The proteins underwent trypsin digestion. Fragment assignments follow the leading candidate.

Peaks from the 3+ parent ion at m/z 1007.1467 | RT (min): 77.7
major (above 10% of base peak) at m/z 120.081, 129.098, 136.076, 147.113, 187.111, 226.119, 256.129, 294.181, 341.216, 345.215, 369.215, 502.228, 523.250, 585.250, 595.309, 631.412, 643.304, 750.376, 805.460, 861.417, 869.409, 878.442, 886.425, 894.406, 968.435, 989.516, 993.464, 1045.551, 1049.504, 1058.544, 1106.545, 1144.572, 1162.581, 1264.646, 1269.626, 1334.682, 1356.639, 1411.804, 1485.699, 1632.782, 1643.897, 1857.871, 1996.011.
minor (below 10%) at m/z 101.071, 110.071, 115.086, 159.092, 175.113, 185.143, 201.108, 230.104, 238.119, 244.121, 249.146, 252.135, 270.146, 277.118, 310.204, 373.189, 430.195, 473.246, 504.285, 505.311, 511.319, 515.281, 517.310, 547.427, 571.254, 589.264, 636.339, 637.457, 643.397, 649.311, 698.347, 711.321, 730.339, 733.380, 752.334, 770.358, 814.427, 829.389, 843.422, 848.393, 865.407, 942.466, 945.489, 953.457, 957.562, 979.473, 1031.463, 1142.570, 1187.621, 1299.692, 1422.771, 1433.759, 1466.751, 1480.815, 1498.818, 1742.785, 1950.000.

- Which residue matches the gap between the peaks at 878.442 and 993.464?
  Gap of 115.022 observed, consistent with residue mass 115.027 for aspartate (D).

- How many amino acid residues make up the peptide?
  26 residues in total.

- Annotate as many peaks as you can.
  [(147.113, "y1"), (294.181, "y2"), (523.250, "y4"), (636.339, "y5"), (750.376, "y6"), (878.442, "y7"), (993.464, "y8"), (1106.545, "y9"), (1269.626, "y10"), (1356.639, "y11"), (1485.699, "y12"), (1632.782, "y13"), (1857.871, "y15"), (430.195, "b4"), (643.304, "b6"), (730.339, "b7"), (886.425, "b9"), (1049.504, "b10"), (1162.581, "b11"), (861.417, "y7-NH3"), (1742.785, "y14-H2O"), (869.409, "b9-NH3"), (1031.463, "b10-H2O"), (1144.572, "b11-H2O"), (373.189, "internal PQF"), (502.228, "internal PQFE"), (589.264, "internal PQFES"), (101.071, "Q immonium"), (120.081, "F immonium"), (136.076, "Y immonium")]

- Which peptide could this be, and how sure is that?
  - ATQENVSGVYLPQFESYIDQNINDFK 0.99

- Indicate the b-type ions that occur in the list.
  b4, b6, b7, b9, b10 and b11.

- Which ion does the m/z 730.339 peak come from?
  Identity of m/z 730.339: b7 - the first 7 residues (ATQENVS), charge 1+.